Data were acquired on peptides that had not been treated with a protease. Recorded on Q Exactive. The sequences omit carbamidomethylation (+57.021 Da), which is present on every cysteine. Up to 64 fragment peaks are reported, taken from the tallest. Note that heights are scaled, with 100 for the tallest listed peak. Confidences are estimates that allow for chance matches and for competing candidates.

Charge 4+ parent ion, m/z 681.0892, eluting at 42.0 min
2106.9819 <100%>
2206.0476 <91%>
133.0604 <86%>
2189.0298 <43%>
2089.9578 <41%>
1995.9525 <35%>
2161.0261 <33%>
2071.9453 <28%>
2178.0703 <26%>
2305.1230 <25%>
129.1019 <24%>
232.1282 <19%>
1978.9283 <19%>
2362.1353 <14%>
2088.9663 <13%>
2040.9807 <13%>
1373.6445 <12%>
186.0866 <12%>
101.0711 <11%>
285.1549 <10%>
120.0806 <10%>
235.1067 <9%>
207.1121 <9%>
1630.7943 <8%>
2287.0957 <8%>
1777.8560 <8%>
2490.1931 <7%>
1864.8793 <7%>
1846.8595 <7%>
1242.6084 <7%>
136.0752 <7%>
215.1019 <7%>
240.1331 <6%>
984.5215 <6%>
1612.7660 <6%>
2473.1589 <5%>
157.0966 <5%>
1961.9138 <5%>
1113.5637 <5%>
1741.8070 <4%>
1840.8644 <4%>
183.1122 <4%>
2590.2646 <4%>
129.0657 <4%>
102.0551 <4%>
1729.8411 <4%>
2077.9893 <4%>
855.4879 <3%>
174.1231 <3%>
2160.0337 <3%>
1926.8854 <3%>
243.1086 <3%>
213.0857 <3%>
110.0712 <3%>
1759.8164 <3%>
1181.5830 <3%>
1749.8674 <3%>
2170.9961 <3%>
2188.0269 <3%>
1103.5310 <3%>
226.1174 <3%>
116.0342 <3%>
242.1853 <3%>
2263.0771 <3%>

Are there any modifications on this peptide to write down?
The answer is no.

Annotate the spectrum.
101.0711 immonium Q; 102.0551 immonium E; 110.0712 immonium H; 116.0342 y(1)-NH3; 120.0806 immonium F; 129.1019 internal-VG-CO; 133.0604 y(1); 136.0752 immonium Y; 157.0966 internal-VG; 186.0866 internal-GQ; 207.1121 a(2); 215.1019 y(2)-NH3; 232.1282 y(2); 235.1067 b(2); 242.1853 internal-LK; 243.1086 internal-NQ; 285.1549 internal-VGQ; 855.4879 b(7); 984.5215 b(8); 1103.5310 b(18)++; 1113.5637 b(9); 1181.5830 b(20)++; 1242.6084 b(10); 1373.6445 b(11); 1612.7660 b(13)-H2O; 1630.7943 b(13); 1777.8560 b(14); 1846.8595 b(15)-H2O; 1864.8793 b(15); 1961.9138 b(16)-NH3; 1978.9283 b(16); 2088.9663 b(17)-H2O; 2089.9578 b(17)-NH3; 2106.9819 b(17); 2188.0269 b(18)-H2O; 2189.0298 b(18)-NH3; 2206.0476 b(18); 2287.0957 b(19)-H2O; 2305.1230 b(19); 2362.1353 b(20); 2473.1589 b(21)-NH3; 2490.1931 b(21)

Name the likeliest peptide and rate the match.
AYLKKNHEEEMKEFSNQVVGQVN (confidence 0.99)

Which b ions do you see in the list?
b2, b7, b8, b9, b10, b11, b13, b14, b15, b16, b17, b18, b19, b20 and b21.

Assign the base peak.
mz=2106.9819; ion=b(17); description=the first 17 residues (AYLKKNHEEEMKEFSNQ), charge 1+

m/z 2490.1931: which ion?
m/z 2490.1931 is due to b(21), that is, the first 21 residues (AYLKKNHEEEMKEFSNQVVGQ), charge 1+.

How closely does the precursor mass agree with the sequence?
From the calculated m/z, 681.0880, an error of +1.8 ppm follows.